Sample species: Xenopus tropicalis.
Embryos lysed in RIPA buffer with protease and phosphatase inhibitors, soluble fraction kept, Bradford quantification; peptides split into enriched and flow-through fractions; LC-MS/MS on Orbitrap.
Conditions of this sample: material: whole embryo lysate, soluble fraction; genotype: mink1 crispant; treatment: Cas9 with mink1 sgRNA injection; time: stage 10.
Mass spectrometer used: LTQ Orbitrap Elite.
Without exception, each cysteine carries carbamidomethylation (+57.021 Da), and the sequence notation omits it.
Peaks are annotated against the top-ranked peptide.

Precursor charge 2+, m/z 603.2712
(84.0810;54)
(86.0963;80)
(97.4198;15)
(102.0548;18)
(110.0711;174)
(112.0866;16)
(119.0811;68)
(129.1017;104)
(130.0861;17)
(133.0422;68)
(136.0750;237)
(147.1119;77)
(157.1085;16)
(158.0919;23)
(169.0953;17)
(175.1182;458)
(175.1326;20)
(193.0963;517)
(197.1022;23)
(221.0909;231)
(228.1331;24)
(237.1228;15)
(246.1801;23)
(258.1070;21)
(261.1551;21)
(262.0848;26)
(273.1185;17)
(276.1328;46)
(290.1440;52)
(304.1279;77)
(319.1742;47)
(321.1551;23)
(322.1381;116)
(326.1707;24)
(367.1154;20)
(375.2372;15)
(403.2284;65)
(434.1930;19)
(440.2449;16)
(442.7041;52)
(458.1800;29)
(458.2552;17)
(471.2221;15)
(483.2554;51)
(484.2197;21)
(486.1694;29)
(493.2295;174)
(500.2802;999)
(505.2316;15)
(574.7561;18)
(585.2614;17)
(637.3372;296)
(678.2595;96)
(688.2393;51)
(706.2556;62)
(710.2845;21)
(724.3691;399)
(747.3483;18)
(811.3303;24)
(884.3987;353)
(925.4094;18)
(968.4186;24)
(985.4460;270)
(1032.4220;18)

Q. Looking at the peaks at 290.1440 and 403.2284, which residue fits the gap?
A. A difference of 113.0844 is observed; it matches leucine or isoleucine (L/I), residue mass 113.0841.

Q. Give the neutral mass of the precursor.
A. Result 1204.528 Da; calc: (m/z − 1.00728) × 2.

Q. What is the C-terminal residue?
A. Arginine [R].

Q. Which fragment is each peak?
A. 175.1182: y1 +R, 290.1440: y2 +D, 403.2284: y3 +L, 500.2802: y4 +P, 637.3372: y5 +H, 319.1742: y5^2, 724.3691: y6 +S, 884.3987: y7 +C, 442.7041: y7^2, 985.4460: y8 +T, 493.2295: y8^2, 574.7561: y9^2 +Y, 221.0909: b2 +GY, 322.1381: b3 +T, 706.2556: b6 +CSH, 157.1085: y1-H2O, 158.0919: y1-NH3, 273.1185: y2-NH3, 483.2554: y4-NH3, 434.1930: y7-NH3^2, 968.4186: y8-NH3, 484.2197: y8-H2O^2, 304.1279: b3-H2O, 193.0963: a2, 678.2595: a6, 262.0848: int TC, 326.1707: int PLD, 486.1694: int TCSH, 86.0963: Imm-L/I, 110.0711: Imm-H, 112.0866: Imm-R-NH3, 133.0422: Imm-C(cam), 136.0750: Imm-Y

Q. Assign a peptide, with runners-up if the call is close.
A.
#1 GYTCSHPLDR	0.99

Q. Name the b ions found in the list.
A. b2, b3 and b6.